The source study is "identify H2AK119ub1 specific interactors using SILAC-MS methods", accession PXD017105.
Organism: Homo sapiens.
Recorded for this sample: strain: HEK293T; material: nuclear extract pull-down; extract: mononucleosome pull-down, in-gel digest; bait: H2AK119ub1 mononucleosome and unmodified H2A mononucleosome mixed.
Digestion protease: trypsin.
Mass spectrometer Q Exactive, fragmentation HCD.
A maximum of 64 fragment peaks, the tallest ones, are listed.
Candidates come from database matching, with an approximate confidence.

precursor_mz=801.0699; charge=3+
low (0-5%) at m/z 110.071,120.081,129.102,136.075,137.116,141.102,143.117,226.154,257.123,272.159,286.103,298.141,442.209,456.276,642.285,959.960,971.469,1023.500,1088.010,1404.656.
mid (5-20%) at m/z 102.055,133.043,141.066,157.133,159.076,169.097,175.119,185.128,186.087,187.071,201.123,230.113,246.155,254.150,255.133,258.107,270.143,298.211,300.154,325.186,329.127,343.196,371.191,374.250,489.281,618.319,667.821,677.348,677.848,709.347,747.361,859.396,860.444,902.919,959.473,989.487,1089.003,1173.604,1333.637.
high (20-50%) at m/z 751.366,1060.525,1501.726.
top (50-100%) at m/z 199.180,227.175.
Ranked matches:
1. IIAN(deam)ALSSEPAC(cam)LAEIEEDKAR, highly likely, 95%
PTMs: deamidation on N4 and carbamidomethylation on C12
Formula: C101H169N27O38S
Precursor mass error: +1.5 ppm
Intensity explained: 78%
Cleavages seen: 16 of 21
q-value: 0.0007
Protein match: DNA-dependent protein kinase catalytic subunit (PRKDC, P78527)
Residues: 3336-3357
Taxon: Homo sapiens
Residues the ladder does not order: N4-L6, S8-E9, P10-A11
Explained peaks: 175.12 -> y1, 246.16 -> y2, 374.25 -> y3, 489.28 -> y4, 618.32 -> y5, 747.36 -> y6, 860.44 -> y7, 989.49 -> y8, 1060.53 -> y9, 1173.60 -> y10, 1333.64 -> y11, 1501.73 -> y13, 751.37 -> y13++, 859.40 -> y15++, 902.92 -> y16++, 1088.01 -> y20++, 227.18 -> b2, 298.21 -> b3, 971.47 -> y8-H2O, 199.18 -> a2, 141.10 -> internal-PA-CO, 157.13 -> internal-IA-CO, 159.08 -> internal-AN(deam)-CO, 169.10 -> internal-PA, 185.13 -> internal-IA, 187.07 -> internal-AN(deam), 201.12 -> internal-LS, 254.15 -> internal-ALS-H2O, 258.11 -> internal-AN(deam)A, 272.16 -> internal-ALS, 298.14 -> internal-EPA, 300.15 -> internal-IAN(deam), 329.13 -> internal-PAC(cam), 371.19 -> internal-IAN(deam)A, 442.21 -> internal-PAC(cam)L, 642.29 -> internal-PAC(cam)LAE, 102.06 -> E immonium, 133.04 -> C(cam) immonium